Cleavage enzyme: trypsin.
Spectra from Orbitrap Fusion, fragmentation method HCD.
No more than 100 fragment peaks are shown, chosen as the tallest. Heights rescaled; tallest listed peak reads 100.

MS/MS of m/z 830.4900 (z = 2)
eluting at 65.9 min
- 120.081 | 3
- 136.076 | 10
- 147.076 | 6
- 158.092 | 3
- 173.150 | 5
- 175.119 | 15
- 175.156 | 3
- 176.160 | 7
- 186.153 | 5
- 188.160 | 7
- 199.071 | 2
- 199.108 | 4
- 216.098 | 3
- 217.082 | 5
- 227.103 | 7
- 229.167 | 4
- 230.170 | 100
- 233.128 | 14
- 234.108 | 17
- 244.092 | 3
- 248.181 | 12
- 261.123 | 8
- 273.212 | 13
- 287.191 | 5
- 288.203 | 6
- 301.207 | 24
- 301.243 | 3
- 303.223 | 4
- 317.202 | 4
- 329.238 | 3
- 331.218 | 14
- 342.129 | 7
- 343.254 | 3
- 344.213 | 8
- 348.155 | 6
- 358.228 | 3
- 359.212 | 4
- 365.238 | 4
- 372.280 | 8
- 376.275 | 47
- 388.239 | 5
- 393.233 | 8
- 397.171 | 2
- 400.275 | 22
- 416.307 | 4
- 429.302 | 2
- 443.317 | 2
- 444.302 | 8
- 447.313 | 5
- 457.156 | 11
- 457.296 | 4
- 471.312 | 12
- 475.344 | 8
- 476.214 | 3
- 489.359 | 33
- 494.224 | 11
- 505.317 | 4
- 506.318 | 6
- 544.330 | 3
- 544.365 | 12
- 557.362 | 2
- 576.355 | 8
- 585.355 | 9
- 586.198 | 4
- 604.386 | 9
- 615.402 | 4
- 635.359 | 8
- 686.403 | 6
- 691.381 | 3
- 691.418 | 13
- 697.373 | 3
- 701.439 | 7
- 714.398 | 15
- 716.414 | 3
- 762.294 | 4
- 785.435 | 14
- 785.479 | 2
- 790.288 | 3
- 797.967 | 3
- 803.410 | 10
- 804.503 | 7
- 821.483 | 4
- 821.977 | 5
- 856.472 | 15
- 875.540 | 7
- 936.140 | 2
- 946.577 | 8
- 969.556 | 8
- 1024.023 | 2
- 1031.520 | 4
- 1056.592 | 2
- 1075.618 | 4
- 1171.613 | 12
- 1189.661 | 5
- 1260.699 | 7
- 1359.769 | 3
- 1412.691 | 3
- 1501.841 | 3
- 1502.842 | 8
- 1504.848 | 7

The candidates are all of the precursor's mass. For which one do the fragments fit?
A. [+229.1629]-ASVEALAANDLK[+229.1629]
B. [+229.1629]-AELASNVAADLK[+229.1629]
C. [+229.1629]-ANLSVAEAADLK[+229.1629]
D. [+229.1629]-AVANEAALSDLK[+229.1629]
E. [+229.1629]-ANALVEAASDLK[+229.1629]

Chosen: D ([+229.1629]-AVANEAALSDLK[+229.1629]).

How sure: confident
Marked peaks: 376.28 y1, 489.36 y2, 604.39 y3, 691.42 y4, 804.50 y5, 875.54 y6, 946.58 y7, 1075.62 y8, 1189.66 y9, 1260.70 y10, 1359.77 y11, 301.21 b1, 400.28 b2, 471.31 b3, 585.36 b4, 714.40 b5, 785.44 b6, 856.47 b7, 969.56 b8, 1056.59 b9, 1171.61 b10, 697.37 b5-NH3, 273.21 a1, 372.28 a2, 443.32 a3, 557.36 a4, 686.40 a5, 821.48 p-H2O++, 821.98 p-NH3++, 230.17 whole tag